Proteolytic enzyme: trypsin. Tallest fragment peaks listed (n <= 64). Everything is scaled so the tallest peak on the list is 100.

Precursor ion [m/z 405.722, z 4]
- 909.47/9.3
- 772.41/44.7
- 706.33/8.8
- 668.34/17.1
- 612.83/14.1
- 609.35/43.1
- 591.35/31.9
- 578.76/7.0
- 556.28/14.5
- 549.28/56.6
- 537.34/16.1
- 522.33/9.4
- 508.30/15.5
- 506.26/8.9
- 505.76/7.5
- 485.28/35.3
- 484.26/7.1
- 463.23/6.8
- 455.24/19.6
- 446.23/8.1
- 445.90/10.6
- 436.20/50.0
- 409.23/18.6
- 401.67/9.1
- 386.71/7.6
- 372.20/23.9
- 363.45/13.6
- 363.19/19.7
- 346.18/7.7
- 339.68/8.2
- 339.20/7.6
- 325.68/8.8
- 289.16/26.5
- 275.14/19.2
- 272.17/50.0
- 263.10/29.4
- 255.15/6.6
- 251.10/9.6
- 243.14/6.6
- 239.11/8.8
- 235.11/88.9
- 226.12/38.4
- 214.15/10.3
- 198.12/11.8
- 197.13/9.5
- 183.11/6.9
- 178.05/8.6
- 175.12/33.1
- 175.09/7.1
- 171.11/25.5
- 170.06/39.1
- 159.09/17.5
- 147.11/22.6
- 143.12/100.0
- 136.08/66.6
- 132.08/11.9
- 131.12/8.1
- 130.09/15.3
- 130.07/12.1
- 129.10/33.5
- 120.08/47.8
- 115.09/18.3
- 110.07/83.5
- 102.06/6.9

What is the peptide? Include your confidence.
AVPQITTHYTVHPR (0.99)

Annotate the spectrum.
y1 = 175.12, y2 = 272.17, y3 = 409.23, y4 = 508.30, y5 = 609.35, y6 = 772.41, y6++ = 386.71, y7 = 909.47, y7++ = 455.24, y8++ = 505.76, y9++ = 556.28, y10++ = 612.83, y12++++ = 363.19, b2 = 171.11, b9++ = 506.26, y2-NH3 = 255.15, y7-H2O++ = 446.23, y11-NH3++ = 668.34, a2 = 143.12, int VP = 197.13, int PQ-CO = 198.12, int PQ = 226.12, int TH = 239.11, int PQI = 339.20, imm. H = 110.07, imm. Y = 136.08, y12++++ iso1 = 363.45